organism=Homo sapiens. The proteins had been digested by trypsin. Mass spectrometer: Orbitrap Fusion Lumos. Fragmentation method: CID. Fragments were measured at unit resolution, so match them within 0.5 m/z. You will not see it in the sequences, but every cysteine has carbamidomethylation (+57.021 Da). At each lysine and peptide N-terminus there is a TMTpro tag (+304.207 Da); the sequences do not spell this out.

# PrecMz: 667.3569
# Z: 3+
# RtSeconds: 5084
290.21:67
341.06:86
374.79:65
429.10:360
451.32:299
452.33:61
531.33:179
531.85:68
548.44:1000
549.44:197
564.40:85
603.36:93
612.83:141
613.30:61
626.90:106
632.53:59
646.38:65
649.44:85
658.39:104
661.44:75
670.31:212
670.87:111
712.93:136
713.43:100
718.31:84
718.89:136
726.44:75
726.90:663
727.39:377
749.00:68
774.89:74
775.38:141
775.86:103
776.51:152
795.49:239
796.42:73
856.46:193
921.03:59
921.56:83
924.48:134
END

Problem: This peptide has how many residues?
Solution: Peptide length = 11 residues.

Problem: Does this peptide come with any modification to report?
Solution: Negative.

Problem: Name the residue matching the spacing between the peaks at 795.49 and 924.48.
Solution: Difference 128.99, in line with glutamate (E) (residue mass 129.04).

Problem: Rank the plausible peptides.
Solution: DFLDEHYDIPK
Posterior probability: 0.99
Competing matches: n/a

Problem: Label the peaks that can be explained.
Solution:
548.44	y2
726.90	b9++
451.32	y1
795.49	b4
670.31	b8++
549.44	y2 13C
531.33	b6++ or y2-NH3
776.51	y4
775.38	b10++
612.83	b7++
924.48	b5
603.36	y7++
921.56	y5-H2O
796.42	b4 13C
452.33	y1 13C